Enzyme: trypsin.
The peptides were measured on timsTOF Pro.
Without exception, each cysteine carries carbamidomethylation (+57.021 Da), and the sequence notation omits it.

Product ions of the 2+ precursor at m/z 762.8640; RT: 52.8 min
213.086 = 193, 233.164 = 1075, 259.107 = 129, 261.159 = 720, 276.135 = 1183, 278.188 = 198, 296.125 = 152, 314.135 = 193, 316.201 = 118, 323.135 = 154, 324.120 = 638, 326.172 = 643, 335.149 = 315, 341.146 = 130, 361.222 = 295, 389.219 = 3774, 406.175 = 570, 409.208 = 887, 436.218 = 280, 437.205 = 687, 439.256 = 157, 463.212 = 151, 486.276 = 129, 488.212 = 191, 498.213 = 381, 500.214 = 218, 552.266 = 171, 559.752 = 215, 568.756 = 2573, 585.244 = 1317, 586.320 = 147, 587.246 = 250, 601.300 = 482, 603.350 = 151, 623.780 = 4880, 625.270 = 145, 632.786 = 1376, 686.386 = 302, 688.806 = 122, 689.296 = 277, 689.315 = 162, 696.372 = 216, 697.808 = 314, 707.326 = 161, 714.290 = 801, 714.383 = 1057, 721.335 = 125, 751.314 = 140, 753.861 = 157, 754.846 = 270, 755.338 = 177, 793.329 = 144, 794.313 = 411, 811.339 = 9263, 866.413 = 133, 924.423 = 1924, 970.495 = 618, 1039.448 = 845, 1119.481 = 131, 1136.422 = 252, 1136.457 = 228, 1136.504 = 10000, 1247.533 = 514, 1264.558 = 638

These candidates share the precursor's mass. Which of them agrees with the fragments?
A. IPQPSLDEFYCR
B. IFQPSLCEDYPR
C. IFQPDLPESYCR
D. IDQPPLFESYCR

C - IFQPDLPESYCR.

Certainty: 0.99
Interpreted peaks: 213.086 int(PD) | 233.164 a2 | 261.159 b2 | 276.135 int(FQ) | 296.125 int(PES-H2O) | 314.135 int(PES) | 326.172 int(PDL) | 335.149 y2 | 341.146 int(QPD) | 361.222 a3 | 389.219 b3 | 406.175 y6 2+ | 486.276 b4 | 488.212 int(FQPD) | 498.213 y3 | 552.266 int(PDLPE) | 559.752 y9-H2O 2+ | 568.756 y9 2+ | 585.244 y4 | 601.300 b5 | 623.780 y10-H2O 2+ | 632.786 y10 2+ | 686.386 a6 | 696.372 b6-H2O | 697.808 y11-NH3 2+ | 714.290 y5 | 714.383 b6 | 753.861 p-H2O 2+ | 793.329 y6-H2O | 794.313 y6-NH3 | 811.339 y6 | 924.423 y7 | 1039.448 y8 | 1119.481 y9-NH3 | 1136.504 y9 | 1247.533 y10-NH3 | 1264.558 y10